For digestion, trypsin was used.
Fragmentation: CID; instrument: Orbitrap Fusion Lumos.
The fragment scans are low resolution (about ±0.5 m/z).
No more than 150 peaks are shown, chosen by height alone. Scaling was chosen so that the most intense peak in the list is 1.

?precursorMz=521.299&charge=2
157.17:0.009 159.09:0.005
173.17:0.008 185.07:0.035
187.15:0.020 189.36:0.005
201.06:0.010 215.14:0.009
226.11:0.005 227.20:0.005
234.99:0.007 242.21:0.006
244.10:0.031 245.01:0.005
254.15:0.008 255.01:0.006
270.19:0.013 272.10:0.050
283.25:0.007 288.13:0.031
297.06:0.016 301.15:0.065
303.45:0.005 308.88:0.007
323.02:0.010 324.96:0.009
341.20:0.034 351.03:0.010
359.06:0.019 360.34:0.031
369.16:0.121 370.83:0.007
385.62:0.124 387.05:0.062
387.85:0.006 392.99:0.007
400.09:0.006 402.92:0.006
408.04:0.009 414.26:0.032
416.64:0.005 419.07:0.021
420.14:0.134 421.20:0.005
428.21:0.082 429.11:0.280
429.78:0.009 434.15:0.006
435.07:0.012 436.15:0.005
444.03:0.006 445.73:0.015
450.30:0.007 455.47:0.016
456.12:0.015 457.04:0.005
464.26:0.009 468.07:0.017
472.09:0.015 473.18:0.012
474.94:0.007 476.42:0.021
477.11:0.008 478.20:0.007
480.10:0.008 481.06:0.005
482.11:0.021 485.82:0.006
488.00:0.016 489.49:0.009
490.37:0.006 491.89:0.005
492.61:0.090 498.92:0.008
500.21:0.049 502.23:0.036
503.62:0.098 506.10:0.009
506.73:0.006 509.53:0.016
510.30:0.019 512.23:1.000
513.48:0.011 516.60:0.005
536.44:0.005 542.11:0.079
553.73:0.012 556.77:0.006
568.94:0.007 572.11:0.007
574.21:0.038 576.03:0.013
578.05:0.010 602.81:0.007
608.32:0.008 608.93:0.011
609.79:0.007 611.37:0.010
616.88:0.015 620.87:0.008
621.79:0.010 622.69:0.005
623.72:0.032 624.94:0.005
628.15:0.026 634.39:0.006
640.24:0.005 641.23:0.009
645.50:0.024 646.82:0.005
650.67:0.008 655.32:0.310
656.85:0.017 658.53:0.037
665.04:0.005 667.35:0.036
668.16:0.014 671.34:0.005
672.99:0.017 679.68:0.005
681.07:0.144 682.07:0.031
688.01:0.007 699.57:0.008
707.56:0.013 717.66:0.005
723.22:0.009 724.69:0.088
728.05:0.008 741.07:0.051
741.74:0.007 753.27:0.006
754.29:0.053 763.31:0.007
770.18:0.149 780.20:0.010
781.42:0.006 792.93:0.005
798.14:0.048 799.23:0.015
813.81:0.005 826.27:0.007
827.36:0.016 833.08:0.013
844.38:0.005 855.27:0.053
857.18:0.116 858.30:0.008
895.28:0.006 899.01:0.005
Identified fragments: 244.10 y2 +PK; 301.15 y3 +G; 414.26 y4 +L; 542.11 y5 +Q; 655.32 y6 +I; 754.29 y7 +V; 855.27 y8 +T; 428.21 y8^2+; 288.13 b3 +ADT; 387.05 b4 +V; 500.21 b5 +I; 628.15 b6 +Q; 741.07 b7 +L; 798.14 b8 +G; 482.11 b5-18; 770.18 a8; 512.23 precursor-18^2+; 387.85 b4 isotope; 799.23 b8 isotope
Suggested sequence: ADTVIQLGPK (confidence 99%)
Modifications: none | Chemical formula: C46H80N12O15 | Monoisotopic mass: 1040.5866 Da | Share of listed intensity explained: 46% | Precursor neutral mass: 1040.583 Da